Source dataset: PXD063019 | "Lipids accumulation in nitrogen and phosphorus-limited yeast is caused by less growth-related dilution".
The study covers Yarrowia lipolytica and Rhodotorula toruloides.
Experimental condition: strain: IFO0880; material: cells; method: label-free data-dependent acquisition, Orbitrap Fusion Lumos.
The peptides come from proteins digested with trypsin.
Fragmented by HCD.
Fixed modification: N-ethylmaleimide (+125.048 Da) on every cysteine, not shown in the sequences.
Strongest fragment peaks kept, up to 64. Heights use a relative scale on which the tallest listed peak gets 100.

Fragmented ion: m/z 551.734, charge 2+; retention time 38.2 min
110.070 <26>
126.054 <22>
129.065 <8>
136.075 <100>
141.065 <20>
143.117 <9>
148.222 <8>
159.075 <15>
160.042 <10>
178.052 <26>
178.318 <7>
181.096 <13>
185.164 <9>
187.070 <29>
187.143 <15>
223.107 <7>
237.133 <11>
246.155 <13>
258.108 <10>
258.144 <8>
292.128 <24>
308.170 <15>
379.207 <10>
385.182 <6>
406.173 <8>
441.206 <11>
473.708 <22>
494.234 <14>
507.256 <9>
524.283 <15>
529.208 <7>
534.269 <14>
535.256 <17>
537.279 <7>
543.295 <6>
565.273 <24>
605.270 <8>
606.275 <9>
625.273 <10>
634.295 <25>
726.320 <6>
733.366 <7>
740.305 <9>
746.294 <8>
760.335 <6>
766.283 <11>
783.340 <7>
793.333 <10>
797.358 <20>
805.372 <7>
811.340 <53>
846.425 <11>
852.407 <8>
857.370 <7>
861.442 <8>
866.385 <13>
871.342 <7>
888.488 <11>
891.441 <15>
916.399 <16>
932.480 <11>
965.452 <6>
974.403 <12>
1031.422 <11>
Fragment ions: 746.294 is y5; 916.399 is y7 +AV; 1031.422 is y8 +D; 187.070 is b2 +AD; 258.108 is b3 +A; 494.234 is b5 +VH; 565.273 is b6 +A; 793.333 is b7 +C; 129.065 is y1-H2O; 292.128 is y2-H2O; 159.075 is a2; 537.279 is a6; 308.170 is AVH internal; 379.207 is AVHA internal; 110.070 is immonium H; 136.075 is immonium Y
Proposed sequence: ADAVHACYQ (secure)
Backbone bonds with an ion: 7 of 8
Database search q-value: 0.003
Measured neutral mass: 1101.453 Da
Cleavage: one end was not made by the enzyme
Order not fixed by the main ion series: Y8-Q9